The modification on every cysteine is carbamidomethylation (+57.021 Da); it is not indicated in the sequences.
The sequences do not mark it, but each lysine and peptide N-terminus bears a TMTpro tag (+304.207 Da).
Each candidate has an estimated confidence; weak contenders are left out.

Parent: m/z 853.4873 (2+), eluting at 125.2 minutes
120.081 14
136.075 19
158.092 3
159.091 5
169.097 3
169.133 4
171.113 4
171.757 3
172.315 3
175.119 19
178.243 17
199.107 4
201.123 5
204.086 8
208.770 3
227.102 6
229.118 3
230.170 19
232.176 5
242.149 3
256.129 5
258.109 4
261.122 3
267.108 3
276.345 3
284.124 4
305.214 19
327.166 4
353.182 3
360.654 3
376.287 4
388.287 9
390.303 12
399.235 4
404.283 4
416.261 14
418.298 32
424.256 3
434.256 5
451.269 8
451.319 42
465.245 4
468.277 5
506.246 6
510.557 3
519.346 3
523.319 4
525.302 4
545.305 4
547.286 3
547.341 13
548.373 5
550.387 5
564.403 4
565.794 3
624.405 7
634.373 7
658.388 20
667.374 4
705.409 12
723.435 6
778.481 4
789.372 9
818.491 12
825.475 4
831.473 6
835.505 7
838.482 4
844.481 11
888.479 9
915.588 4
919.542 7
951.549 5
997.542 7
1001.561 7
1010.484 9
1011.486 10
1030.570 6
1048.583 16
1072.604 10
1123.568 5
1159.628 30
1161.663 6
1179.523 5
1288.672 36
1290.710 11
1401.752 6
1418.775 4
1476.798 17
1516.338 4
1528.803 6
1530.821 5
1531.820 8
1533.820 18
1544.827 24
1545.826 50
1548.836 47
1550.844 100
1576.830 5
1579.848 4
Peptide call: LESALTELEQLR
Match confidence: 99%
Close rivals: none in contention
Molecular formula: C68[13C]7H129N17[15N]2O25
Calculated monoisotopic mass: 1704.9583 Da
Error: +1.0 ppm
Intensity explained: 33%
Bonds covered: 11 of 11
Species: Homo sapiens
Annotated peaks: 175.119 [y1 +R]; 416.261 [y3 +QL]; 545.305 [y4 +E]; 658.388 [y5 +L]; 888.479 [y7 +TE]; 1001.561 [y8 +L]; 1072.604 [y9 +A]; 1159.628 [y10 +S]; 1288.672 [y11 +E]; 418.298 [b1 +L]; 547.341 [b2 +E]; 634.373 [b3 +S]; 705.409 [b4 +A]; 818.491 [b5 +L]; 919.542 [b6 +T]; 1048.583 [b7 +E]; 1161.663 [b8 +L]; 1290.710 [b9 +E]; 1418.775 [b10 +Q]; 158.092 [y1-17]; 399.235 [y3-17]; 1030.570 [b7-18]; 1401.752 [b10-17]; 390.303 [a1]; 519.346 [a2]; 844.481 [precursor-18^2]; 305.214 [tag ion]

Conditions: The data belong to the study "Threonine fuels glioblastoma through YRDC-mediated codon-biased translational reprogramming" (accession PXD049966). Sample organism: Homo sapiens. Sample conditions: strain: GSC456; material: glioblastoma stem cells; health: glioblastoma; fraction: 04. The enzyme used for digestion was trypsin. Instrument = Orbitrap Fusion Lumos; fragmentation = HCD.